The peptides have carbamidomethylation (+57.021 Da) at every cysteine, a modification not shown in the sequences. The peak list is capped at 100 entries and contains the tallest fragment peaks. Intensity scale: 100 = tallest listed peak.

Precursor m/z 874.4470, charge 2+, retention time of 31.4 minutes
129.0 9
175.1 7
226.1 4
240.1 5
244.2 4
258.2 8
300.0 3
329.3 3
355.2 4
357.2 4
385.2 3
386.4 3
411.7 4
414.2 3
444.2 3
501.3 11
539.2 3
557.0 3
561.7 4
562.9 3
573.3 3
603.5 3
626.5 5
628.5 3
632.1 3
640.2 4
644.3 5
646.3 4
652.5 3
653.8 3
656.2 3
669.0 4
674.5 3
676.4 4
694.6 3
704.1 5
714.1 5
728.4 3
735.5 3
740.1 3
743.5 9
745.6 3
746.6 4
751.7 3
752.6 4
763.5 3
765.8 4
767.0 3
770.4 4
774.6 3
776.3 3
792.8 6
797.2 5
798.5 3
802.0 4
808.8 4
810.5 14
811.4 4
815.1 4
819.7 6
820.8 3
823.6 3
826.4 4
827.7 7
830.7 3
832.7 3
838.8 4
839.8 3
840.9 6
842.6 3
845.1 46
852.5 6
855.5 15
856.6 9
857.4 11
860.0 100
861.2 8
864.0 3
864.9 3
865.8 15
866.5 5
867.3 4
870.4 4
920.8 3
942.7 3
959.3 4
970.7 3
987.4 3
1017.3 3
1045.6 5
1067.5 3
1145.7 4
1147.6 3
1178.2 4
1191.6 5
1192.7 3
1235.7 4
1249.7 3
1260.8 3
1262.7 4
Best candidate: LSGVEAFGKTEQPEQK
Chance of being right: 90%
Not ruled out: none
Modifications: none; Elemental formula: C76H122N20O27; Theoretical neutral mass: 1746.8788 Da; Intensity explained: 11%; Cleavages seen: 4 of 15; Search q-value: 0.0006; Protein match: Proteophosphoglycan PPG1 (PPG1, A0A125YQC7); Protein positions: 503-518; Residues the ladder does not order: L1-V4, F7-Q12, P13-K16
Annotation: 129.0 -> y1-H2O+, 240.1 -> b3-H2O+, 329.3 -> a4+, 357.2 -> b4+, 501.3 -> y4+, 539.2 -> b6-H2O+, 676.4 -> a7+, 743.5 -> b8-H2O+, 1191.6 -> y10+, 1192.7 -> y10+ isotope, 1262.7 -> y11+

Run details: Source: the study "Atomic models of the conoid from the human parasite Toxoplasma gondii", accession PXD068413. The sample analysed here came from Toxoplasma gondii. The proteins had been digested by trypsin. MS/MS acquired on Orbitrap Eclipse. Fragment m/z values are accurate only to about 0.5.